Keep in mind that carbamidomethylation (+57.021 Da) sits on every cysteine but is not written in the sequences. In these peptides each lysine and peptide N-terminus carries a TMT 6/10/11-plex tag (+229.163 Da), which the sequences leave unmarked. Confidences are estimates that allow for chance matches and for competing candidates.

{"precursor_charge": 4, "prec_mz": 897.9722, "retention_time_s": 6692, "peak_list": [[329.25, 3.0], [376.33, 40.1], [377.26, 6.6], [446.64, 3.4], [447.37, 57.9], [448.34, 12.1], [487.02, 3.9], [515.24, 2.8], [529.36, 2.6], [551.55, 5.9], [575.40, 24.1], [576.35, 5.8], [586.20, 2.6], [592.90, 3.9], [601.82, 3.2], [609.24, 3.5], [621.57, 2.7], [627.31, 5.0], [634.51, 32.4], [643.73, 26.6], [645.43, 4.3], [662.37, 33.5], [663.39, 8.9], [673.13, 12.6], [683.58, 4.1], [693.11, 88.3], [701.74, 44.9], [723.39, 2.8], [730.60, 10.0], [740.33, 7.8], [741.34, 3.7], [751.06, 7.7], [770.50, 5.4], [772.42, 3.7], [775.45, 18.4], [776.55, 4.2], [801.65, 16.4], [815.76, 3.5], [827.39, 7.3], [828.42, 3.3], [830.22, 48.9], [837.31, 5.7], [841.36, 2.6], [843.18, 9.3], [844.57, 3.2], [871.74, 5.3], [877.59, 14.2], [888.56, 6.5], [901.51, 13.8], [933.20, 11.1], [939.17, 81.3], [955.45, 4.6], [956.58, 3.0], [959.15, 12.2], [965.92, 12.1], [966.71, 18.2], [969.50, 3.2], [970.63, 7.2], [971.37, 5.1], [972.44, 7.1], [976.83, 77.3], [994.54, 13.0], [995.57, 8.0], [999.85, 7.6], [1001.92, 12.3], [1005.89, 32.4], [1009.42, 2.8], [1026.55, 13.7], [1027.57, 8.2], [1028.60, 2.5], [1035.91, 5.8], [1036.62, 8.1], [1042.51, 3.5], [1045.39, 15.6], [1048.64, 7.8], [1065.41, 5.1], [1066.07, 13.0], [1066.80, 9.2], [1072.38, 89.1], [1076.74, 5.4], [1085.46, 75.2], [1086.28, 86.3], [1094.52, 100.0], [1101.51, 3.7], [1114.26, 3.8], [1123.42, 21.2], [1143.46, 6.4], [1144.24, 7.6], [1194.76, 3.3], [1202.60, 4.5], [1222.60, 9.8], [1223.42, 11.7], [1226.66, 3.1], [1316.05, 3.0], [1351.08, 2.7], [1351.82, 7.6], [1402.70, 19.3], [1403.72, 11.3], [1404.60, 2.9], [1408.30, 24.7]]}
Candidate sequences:
#1 VTVDQAEETTVGQAEEATVGQAGEAILSQAK, 99%
Mods: only the fixed ones; Calculated monoisotopic mass: 3587.8572 Da; Bond coverage: 22 of 30; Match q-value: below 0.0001; Precursor neutral mass: 3587.860 Da
Peaks accounted for:
ion	m/z
b(1)	329.25
y(1)	376.33
y(1)+i	377.26
y(2)	447.37
y(2)+i	448.34
b(3)	529.36
y(3)	575.40
y(3)+i	576.35
y(4)	662.37
y(4)+i	663.39
y(11)^2	673.13
y(12)^2 or b(11)^2	701.74
b(12)^2	730.60
b(5)	772.42
y(5)	775.45
y(5)+i	776.55
y(14)^2	801.65
y(6)	888.56
y(16)^2	901.51
b(7)-17	955.45
b(7)-17+i	956.58
b(16)^2	959.15
y(17)^2	965.92
b(7)	972.44
b(17)^2	994.54
y(18)^2	1001.92
b(18)^2	1045.39
b(19)^2 or y(20)^2	1094.52
b(8)	1101.51
b(20)^2	1123.42
b(9)	1202.60
b(22)^2	1222.60
b(11)	1402.70
b(11)+i	1403.72

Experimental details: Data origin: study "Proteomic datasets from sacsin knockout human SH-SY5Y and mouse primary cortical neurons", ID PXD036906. Sample source (organism): Mus musculus. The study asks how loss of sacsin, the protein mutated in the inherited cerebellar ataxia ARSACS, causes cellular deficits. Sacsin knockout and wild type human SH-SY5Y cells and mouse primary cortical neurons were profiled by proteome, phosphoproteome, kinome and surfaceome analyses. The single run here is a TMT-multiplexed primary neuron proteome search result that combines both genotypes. The digest was prepared with trypsin. Fragmented by CID. MS2 resolution: low (0.5 m/z tolerance).